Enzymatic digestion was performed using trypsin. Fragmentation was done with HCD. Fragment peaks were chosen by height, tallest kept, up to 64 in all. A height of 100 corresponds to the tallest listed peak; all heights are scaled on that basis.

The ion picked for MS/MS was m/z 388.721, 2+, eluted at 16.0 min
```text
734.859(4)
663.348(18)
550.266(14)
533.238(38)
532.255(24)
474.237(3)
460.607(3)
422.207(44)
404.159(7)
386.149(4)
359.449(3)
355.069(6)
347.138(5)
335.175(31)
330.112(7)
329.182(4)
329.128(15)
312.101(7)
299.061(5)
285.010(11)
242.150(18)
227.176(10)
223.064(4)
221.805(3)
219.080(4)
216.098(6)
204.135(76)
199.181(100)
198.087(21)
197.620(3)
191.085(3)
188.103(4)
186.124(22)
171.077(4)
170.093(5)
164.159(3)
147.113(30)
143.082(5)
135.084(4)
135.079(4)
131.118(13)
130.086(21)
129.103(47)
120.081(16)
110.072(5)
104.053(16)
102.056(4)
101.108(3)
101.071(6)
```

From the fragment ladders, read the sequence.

Converting the precursor at m/z 388.721 (2+) to neutral mass gives 775.427 Da.

y ladder, starting at 19.018 for water plus a proton, read from the C-terminus:
y1 147.113: +128.095 = K
y2 204.135: +57.022 = G
y3 335.175: +131.040 = M
y4 422.207: +87.032 = S
y5 550.266: +128.059 = Q
y6 663.348: +113.082 = L/I
How far from the last y ion to MH+? 113.09 = L/I

Matched peptide: IIQSMGK. Calculated mass: 775.426 Da. These steps cannot tell L from I.

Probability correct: 0.99
Ion assignments: 199.181 a2, 204.135 y2, 129.103 y1-H2O, 422.207 y4, 533.238 y5-NH3, 335.175 y3, 147.113 y1, 532.255 y5-H2O, 186.124 y2-H2O, 130.086 y1-NH3, 198.087 internal QS-H2O, 663.348 y6, 242.150 internal IQ, 104.053 imm M, 329.128 internal QSM-H2O, 550.266 y5, 227.176 b2, 404.159 internal QSMG, 216.098 internal QS, 101.071 imm Q, 347.138 internal QSM, 329.182 internal IQS, 188.103 internal QS-CO, 219.080 internal SM, 101.108 imm K, 191.085 internal SM-CO